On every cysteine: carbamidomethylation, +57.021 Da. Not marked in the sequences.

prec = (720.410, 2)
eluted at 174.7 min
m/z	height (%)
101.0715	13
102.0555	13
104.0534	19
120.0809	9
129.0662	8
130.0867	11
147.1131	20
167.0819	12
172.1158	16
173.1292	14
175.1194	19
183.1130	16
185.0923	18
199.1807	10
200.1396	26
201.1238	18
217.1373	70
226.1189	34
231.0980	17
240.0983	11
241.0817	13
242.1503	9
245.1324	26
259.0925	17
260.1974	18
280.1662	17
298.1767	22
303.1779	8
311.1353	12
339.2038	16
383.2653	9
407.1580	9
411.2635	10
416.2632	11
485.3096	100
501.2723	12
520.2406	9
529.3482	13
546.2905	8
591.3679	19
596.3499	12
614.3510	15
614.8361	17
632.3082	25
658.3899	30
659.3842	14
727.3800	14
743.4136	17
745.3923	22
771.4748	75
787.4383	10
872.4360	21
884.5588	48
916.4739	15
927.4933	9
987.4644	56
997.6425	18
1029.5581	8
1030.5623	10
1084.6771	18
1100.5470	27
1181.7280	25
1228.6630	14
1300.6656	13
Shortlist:
1. EEPSLILEILQR - 0.99
Modified residues: none | Formula: C64H110N16O21 | Matched intensity: 32% | Backbone bonds with an ion: 10 of 11 | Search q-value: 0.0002 | From protein: RNA polymerase II-associated protein 3 (RPAP3, Q5ZKQ3) | Position in protein: 604-615 | Observed mass: 1438.805 Da | Order not fixed by the main ion series: none
Matched peaks: imm. Q 101.0715, a1 102.0555, y1 175.1194, a2 231.0980, b2-H2O 241.0817, b2 259.0925, internal-PSL-H2O 280.1662, internal-PSL 298.1767, y2 303.1779, internal-PSLI 411.2635, y3 416.2632, y4 529.3482, y10(2+) 591.3679, y5 658.3899, y6 771.4748, y7 884.5588, y8 997.6425, y9 1084.6771, y10 1181.7280
Likely co-fragmented peptide: EQALQVAMQQLEQLELER/3 at m/z 719.37, with y4 546.2905, y6 787.4383, y7 916.4739, y8 1029.5581

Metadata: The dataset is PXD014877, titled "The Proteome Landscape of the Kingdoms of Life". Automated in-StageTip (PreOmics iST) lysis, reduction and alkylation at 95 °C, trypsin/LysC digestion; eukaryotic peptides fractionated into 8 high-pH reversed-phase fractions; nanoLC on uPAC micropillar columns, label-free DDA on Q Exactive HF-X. Digestion was done with trypsin. MS/MS fragmentation: HCD.